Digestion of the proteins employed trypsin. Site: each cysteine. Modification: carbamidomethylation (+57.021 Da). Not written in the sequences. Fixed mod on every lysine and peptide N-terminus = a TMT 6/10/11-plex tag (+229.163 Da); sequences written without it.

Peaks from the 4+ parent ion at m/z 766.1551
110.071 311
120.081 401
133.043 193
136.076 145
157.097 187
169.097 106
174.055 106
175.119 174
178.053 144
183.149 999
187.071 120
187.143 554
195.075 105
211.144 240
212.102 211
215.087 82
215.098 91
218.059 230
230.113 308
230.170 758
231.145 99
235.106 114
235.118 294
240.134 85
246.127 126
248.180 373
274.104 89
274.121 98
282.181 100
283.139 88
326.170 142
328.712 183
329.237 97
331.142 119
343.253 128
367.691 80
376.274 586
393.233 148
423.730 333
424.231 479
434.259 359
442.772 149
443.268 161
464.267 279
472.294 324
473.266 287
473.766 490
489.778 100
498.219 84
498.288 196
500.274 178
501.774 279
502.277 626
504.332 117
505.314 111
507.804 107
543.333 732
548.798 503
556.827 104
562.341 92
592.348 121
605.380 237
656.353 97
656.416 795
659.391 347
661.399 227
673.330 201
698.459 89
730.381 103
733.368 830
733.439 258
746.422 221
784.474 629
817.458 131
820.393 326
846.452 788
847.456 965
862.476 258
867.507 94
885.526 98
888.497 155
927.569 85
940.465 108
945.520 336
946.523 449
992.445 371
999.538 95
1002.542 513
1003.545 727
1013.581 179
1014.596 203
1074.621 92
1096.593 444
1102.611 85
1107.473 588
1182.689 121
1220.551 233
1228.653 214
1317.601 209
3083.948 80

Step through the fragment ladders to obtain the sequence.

Charge 4+ and m/z 766.1551 put the neutral mass of the precursor at 3060.591 Da.

y ladder as read from the C-terminus, with water plus a proton (19.018) as the base:
y1 376.274: +357.256 = K(+229.16)
y2 504.332: +128.058 = Q
y3 605.380: +101.048 = T
y4 733.439: +128.059 = Q
y5 862.476: +129.037 = E
y6 999.538: +137.062 = H
y7 1096.593: +97.055 = P
How far from the last y ion to MH+? 1965.01 = an unresolved gap

Here is the b series, read from the N-terminus and starting from a proton (1.007):
b1 343.253: +342.246 = L/I with the terminal +229.16
b2 472.294: +129.041 = E
b3 543.333: +71.039 = A
b4 656.416: +113.083 = L/I
b5 784.474: +128.058 = Q
b6 885.526: +101.052 = T
b7 1013.581: +128.055 = Q

b 1013.581 plus y 1096.593 differs from the neutral mass plus two protons by 952.43 = an unresolved gap

Reading, N- to C-terminus: LEALQTQ<gap 952.43>PHEQTQK (unresolved stretches are given as masses). L = Leu or Ile.

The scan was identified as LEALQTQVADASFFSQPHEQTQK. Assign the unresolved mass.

The gap of 952.43 is VADASFFSQ, calculated 952.429.
Peptide mass: 3060.592 Da (calculated).

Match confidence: high
Assignments:
ion	m/z
b(4)	656.416
cleaved tag	230.170
b(3)	543.333
b(5)	784.474
y(1)	376.274
y(7)++	548.798
y(7)	1096.593
imm(F)	120.081
b(2)	472.294
imm(H)	110.071
y(4)	733.439
y(5)	862.476
y(3)	605.380
b(7)	1013.581
y(6)++	500.274
b(1)	343.253
y(2)	504.332
b(6)	885.526
y(6)	999.538
b(6)-H2O	867.507
int(DAS)	274.104